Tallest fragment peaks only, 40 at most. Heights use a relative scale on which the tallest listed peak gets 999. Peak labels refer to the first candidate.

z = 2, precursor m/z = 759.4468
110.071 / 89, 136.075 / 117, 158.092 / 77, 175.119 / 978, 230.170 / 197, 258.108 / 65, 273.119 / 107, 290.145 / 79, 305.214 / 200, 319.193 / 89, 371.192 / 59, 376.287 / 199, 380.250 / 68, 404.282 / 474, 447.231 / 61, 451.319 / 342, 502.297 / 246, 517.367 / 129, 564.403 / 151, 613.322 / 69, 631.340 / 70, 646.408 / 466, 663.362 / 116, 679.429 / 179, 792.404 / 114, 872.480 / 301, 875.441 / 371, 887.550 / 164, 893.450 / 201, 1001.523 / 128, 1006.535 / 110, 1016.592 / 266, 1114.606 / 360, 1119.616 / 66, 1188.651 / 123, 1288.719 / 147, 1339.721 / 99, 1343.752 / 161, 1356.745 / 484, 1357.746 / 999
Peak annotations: 158.092 y1-17; 175.119 y1; 258.108 internal QE; 273.119 y2-17; 290.145 y2; 305.214 whole tag; 371.192 internal ELQ; 376.287 a1; 404.282 b1; 502.297 y4; 517.367 b2; 631.340 y5; 646.408 b3; 872.480 y7; 887.550 b5; 1001.523 y8; 1016.592 b6; 1114.606 y9
Assignment: [TMTpro]-VLELQEVIDR (99%)
Calculated monoisotopic mass: 1516.8785 Da
Precursor mass error: +0.3 ppm
Explained intensity: 50%
Backbone bonds with an ion: 7 of 9
From protein: Liprin-alpha 1 (Ppfia1, B8QI33)
Position in protein: 251-260

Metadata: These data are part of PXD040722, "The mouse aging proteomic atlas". The sample is from Mus musculus. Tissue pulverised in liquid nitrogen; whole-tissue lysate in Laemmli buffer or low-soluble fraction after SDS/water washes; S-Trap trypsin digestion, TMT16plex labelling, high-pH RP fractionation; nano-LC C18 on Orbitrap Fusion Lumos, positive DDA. Conditions of this sample: strain: C57BL/6J; genotype: wild type; mixed in run: ages 6, 15, 24 and 30 months. The digesting enzyme was trypsin. Spectrometer: Orbitrap Fusion Lumos.